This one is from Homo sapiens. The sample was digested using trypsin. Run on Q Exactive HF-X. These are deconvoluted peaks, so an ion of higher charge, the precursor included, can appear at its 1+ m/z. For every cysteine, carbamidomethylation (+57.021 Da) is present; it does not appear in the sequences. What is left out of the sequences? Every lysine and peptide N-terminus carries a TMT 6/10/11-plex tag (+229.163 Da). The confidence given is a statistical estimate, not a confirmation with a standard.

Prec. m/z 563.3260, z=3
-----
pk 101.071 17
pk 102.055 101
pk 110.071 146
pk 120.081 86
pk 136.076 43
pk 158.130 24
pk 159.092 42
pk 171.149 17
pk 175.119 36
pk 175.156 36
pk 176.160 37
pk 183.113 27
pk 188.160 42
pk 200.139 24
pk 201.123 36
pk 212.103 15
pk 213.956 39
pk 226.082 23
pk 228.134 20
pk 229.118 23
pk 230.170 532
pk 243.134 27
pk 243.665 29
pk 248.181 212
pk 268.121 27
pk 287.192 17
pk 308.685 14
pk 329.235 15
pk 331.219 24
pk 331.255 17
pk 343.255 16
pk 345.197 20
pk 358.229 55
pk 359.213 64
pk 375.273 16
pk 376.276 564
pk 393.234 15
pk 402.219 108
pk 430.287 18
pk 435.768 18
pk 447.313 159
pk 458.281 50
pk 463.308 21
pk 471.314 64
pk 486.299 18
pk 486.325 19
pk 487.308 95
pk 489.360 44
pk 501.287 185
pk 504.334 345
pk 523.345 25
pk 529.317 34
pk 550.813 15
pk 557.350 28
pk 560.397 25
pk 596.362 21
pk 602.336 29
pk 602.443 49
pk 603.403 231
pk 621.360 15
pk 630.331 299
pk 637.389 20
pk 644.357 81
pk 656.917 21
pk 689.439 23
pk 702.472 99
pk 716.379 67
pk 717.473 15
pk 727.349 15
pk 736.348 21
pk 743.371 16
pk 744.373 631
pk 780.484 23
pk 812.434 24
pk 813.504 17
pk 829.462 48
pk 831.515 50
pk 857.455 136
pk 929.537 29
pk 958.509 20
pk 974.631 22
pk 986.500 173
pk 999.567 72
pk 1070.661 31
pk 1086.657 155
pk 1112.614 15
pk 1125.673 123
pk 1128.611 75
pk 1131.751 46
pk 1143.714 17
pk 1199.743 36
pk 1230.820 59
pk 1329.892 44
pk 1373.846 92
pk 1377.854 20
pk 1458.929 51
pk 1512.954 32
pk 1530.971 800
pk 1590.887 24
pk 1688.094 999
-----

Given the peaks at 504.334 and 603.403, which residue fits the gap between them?
Here the gap is 99.069, a match for valine (V) with its residue mass of 99.068.

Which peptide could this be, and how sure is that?
GDVENIEVVQK
How sure: 99%

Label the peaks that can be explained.
mz,ion
376.28,y1
504.33,y2
603.40,y3
702.47,y4
831.52,y5
287.19,b1
402.22,b2
501.29,b3
630.33,b4
744.37,b5
857.46,b6
986.50,b7
486.33,y2-H2O
487.31,y2-NH3
813.50,y5-H2O
727.35,b5-NH3
602.34,a4
716.38,a5
829.46,a6
958.51,a7
101.07,Q immonium
102.06,E immonium
230.17,intact tag